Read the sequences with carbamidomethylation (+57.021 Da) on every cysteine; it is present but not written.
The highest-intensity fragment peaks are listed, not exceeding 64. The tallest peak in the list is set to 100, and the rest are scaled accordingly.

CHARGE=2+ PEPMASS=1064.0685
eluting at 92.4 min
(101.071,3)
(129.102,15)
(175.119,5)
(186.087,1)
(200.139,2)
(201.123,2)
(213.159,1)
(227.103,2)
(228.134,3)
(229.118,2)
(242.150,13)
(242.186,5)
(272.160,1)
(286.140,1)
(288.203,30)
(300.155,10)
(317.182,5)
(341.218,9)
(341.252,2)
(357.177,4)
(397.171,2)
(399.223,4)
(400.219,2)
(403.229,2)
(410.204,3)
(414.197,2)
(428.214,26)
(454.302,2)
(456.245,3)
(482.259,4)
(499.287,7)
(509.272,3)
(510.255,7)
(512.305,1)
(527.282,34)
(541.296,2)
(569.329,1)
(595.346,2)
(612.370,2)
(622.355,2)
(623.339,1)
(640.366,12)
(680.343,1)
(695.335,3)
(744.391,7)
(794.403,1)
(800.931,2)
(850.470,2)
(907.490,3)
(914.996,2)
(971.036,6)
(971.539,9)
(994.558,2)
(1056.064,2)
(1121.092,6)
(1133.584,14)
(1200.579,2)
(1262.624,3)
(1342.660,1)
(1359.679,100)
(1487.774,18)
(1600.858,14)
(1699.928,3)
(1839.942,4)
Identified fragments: {"101.071": "imm Q", "175.119": "y1", "200.139": "internal QV-CO", "201.123": "internal DL-CO", "213.159": "internal VL", "227.103": "internal PE", "228.134": "internal QV", "229.118": "internal DL", "242.150": "internal LQ", "242.186": "internal LK", "272.160": "a3", "288.203": "y2", "300.155": "b3", "341.218": "internal LQV", "341.252": "internal VLK", "357.177": "internal DLQ", "400.219": "a4", "403.229": "y3", "410.204": "b4-H2O", "428.214": "b4", "454.302": "internal LQVL", "456.245": "internal DLQV", "499.287": "a5", "509.272": "b5-H2O", "510.255": "b5-NH3", "527.282": "b5", "612.370": "a6", "622.355": "b6-H2O", "623.339": "b6-NH3", "640.366": "b6", "680.343": "y11++", "695.335": "y5", "744.391": "y12++", "794.403": "y6", "800.931": "y13++", "850.470": "y14++", "907.490": "y7", "971.036": "y16++", "971.539": "y16++ M+1", "994.558": "b9", "1133.584": "y9", "1262.624": "y10", "1342.660": "y11-NH3", "1359.679": "y11", "1487.774": "y12", "1600.858": "y13", "1699.928": "y14", "1839.942": "b16"}
Match: ADLQVLKPEPELVYEDLR
Probability correct: 99%
PTMs: none; Formula: C96H155N23O31; Calculated monoisotopic mass: 2126.1259 Da; Precursor error: -1.6 ppm; Explained intensity: 88%; Bond coverage: 14 of 17; Precursor neutral mass: 2126.122 Da; Order taken from the database: A1-D2, P10-E11, Y14-E15

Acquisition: Sample: Homo sapiens. Sample details: material: saliva; clinical group: healthy; fraction: 7. Fragmentation | HCD.